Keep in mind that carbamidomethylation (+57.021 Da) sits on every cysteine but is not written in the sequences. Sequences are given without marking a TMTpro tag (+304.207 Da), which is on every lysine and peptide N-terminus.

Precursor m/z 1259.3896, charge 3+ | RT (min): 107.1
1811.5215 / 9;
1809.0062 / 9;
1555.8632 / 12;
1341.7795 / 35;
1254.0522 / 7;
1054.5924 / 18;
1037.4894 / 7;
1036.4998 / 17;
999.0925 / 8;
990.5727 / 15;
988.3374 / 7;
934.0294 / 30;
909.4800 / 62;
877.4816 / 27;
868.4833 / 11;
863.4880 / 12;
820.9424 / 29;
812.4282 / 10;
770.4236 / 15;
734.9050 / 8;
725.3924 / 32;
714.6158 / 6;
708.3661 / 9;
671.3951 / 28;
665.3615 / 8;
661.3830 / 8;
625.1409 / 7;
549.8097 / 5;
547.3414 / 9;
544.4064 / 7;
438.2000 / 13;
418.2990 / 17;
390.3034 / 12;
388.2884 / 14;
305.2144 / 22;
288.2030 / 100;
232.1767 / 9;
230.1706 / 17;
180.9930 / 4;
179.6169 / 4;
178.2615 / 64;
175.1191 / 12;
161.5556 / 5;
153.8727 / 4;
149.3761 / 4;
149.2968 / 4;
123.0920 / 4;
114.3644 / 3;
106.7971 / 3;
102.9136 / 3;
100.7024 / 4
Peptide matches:
1) IENMEDKATLILQIVDKPSPPQDIR	0.99
Monoisotopic mass: 3775.1375 Da; Precursor mass error: +2.5 ppm; Cleavages seen: 18 of 24; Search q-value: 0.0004; Source protein: Myosin-binding protein C, cardiac-type (Mybpc3, O70468)
Assignments: 175.1191 = y1 | 288.2030 = y2 | 305.2144 = whole tag | 390.3034 = a1 | 418.2990 = b1 | 438.2000 = PPQD internal | 547.3414 = b2 | 661.3830 = b3 | 671.3951 = y9²⁺ | 708.3661 = y6-NH3 | 725.3924 = y6 | 734.9050 = b7²⁺ | 770.4236 = b8²⁺ | 812.4282 = y7 | 820.9424 = b9²⁺ | 868.4833 = b10-H2O²⁺ | 877.4816 = b10²⁺ | 909.4800 = y8 | 934.0294 = b11²⁺ | 990.5727 = b12²⁺ | 1036.4998 = b6 | 1054.5924 = b13²⁺ | 1341.7795 = y9 | 1555.8632 = y11

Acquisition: This sample is of Mus musculus origin. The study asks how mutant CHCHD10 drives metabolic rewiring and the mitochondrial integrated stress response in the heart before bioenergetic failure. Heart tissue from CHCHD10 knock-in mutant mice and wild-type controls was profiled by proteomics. The sample: material: heart. Proteins were subjected to digestion with trypsin. Mass spectrometer Orbitrap Fusion Lumos, fragmentation HCD.